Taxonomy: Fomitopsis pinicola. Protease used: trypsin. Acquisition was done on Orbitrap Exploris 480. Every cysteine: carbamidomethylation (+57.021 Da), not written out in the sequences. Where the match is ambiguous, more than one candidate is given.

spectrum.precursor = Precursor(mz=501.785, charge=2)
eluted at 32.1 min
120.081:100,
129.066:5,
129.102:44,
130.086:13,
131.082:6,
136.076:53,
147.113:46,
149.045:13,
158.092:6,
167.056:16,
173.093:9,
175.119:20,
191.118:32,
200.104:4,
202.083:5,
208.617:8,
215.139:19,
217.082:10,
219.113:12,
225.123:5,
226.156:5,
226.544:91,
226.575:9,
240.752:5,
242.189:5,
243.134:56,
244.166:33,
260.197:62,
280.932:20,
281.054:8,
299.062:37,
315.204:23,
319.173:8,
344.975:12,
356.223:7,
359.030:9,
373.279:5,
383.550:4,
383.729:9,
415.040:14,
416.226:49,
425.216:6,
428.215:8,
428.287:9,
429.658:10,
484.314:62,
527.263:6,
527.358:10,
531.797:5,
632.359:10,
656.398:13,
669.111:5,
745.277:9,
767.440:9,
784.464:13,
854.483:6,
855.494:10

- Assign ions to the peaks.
  120.08,immonium F
129.10,y1-18
130.09,y1-17
147.11,y1
191.12,a2
219.11,b2
226.16,y2-18
244.17,y2
315.20,y3
319.17,a3
383.73,y7-18^2+
428.22,int. AQEV
428.29,y4
527.36,y5
656.40,y6
784.46,y7
855.49,y8

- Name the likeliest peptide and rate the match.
  FAQEVIAPK, 0.99

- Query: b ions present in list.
  b2.